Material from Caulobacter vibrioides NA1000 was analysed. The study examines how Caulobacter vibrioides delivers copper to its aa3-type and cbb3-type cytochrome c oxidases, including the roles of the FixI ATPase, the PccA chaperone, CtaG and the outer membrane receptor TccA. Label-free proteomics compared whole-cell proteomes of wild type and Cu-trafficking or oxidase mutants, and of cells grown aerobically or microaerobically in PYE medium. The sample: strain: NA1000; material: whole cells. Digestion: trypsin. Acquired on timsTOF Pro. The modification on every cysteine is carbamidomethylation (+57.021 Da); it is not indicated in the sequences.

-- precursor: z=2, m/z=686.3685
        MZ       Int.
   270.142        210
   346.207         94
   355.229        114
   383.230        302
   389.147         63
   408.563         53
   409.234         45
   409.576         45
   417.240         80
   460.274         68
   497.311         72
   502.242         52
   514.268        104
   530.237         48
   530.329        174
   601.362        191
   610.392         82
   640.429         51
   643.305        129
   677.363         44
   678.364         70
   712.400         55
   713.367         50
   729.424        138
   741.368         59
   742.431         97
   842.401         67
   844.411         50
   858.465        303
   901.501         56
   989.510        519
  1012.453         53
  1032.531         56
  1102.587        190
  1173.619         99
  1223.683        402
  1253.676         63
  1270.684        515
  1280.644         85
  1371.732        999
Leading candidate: TPAIMEQALAQAK [confident, 99%]
Intensity explained: 73%
From protein: Polyribonucleotide nucleotidyltransferase (pnp, B8GWZ0)
Protein positions: 517-529
Taxon: Caulobacter vibrioides
Termini: one end was not made by the enzyme
Labelled peaks: b3 (270.142), y3 (346.207), b4 (383.230), int(MEQ) (389.147), y4 (417.240), b5 (514.268), y5 (530.329), y6 (601.362), b6 (643.305), prec-H2O^2 (677.363), y7-NH3 (712.400), y7 (729.424), b8 (842.401), y8 (858.465), y9 (989.510), y10 (1102.587), y11 (1173.619), y12-NH3 (1253.676), y12 (1270.684), prec (1371.732)